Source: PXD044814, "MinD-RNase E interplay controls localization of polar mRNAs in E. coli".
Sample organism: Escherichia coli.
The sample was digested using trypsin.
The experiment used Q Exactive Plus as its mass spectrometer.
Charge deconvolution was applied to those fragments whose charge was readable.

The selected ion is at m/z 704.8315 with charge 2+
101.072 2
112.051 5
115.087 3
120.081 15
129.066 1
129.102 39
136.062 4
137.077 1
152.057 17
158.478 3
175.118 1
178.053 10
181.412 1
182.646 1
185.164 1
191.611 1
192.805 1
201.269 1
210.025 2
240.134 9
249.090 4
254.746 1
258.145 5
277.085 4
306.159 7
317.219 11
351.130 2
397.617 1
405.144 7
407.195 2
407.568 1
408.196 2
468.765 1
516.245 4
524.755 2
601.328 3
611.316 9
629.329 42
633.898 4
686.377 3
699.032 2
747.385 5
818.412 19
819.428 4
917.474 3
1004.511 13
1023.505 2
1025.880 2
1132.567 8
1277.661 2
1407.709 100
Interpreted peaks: 175.118 y1 | 306.159 y2 | 747.385 y6 | 818.412 y7 | 917.474 y8 | 1004.511 y9 | 1132.567 y10 | 277.085 b2 | 405.144 b3 | 249.090 a2 | 101.072 Imm-Q
Best hit: M(ox)EQSVANLVDMR [99%]
Modified residues: oxidation on M1
Monoisotopic mass: 1407.6486 Da
Precursor error: -0.1 ppm
Bonds covered: 7 of 11
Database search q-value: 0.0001
Order taken from the database: M1-E2, N7-D10